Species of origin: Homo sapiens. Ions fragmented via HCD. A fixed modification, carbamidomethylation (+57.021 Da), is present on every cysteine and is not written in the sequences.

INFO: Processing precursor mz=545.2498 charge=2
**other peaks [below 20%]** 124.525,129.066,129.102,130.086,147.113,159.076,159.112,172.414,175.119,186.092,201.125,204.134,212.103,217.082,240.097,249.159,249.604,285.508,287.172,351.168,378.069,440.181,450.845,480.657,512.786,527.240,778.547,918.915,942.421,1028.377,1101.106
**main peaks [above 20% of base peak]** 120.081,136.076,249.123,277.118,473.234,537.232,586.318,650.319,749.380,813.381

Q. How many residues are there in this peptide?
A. Peptide length = 9 residues.

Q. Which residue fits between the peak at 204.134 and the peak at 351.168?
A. Difference 147.034, in line with methionine (M) with oxidation (residue mass 147.035).

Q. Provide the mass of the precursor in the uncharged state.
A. Computed: 1088.485 Da. Method: (m/z − 1.00728) × 2.

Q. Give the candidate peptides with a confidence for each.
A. FEYIGEM[Oxidation]GK (firm, 99%)

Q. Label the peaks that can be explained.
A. y1 147.11, y2 204.13, y3 351.17, y5 537.23, y6 650.32, y7 813.38, y8 942.42, b2 277.12, b3 440.18, y1-H2O 129.10, y1-NH3 130.09, y3-CH4SO 287.17, y5-CH4SO 473.23, y6-CH4SO 586.32, y7-CH4SO 749.38, a2 249.12, immonium F 120.08, immonium Y 136.08

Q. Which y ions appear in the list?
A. y1, y2, y3, y5, y6, y7 and y8.

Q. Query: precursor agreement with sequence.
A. m/z (calc) = 545.2497; error = +0.2 ppm.

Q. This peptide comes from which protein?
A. Splicing factor 3B subunit 1 (SF3B1, O75533), residues 1155 to 1163.

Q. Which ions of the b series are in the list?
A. b2 and b3.